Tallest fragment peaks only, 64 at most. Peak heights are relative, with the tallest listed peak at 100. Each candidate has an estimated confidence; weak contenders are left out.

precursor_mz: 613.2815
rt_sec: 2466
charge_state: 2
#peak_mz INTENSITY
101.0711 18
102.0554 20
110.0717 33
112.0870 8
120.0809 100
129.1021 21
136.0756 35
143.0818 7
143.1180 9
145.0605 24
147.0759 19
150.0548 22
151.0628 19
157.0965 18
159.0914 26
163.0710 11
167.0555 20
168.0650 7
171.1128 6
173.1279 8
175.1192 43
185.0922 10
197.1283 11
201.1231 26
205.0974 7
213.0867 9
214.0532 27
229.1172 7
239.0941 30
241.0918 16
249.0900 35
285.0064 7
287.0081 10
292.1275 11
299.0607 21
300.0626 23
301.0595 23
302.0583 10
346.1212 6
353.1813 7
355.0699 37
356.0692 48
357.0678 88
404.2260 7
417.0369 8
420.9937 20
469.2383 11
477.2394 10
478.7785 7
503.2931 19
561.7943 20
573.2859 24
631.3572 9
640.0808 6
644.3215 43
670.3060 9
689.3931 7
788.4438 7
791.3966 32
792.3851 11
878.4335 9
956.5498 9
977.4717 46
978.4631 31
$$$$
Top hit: TM(+15.99)WFAGGFHR
P(correct): 0.99
Molecular formula: C57H76N16O13S | Error: -1.1 ppm | Matched intensity: 31% | Bond coverage: 5 of 9 | Protein match: Lysophosphatidylcholine acyltransferase 1 (LPCAT1, Q8NF37) | Residues: 105-114 | Species: Homo sapiens | Order taken from the database: T1-M2, G6-H9
Peak labels: y1 (175.1192) | y5 (573.2859) | y6 (644.3215) | y7 (791.3966) | y8 (977.4717) | b2 (249.0900) | b2-64 (185.0922) | immonium H (110.0717) | immonium R-17 (112.0870) | immonium F (120.0809) | immonium W (159.0914)

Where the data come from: This one is from Homo sapiens. Experimental condition: strain: HepG2; material: cells; genotype: FLAG-tagged Fam20C overexpression; extract: anti-FLAG immunoprecipitation, in-gel digest. The enzyme used for digestion was trypsin. The peptide ions were fragmented by HCD; the mass spectrometer was Q Exactive.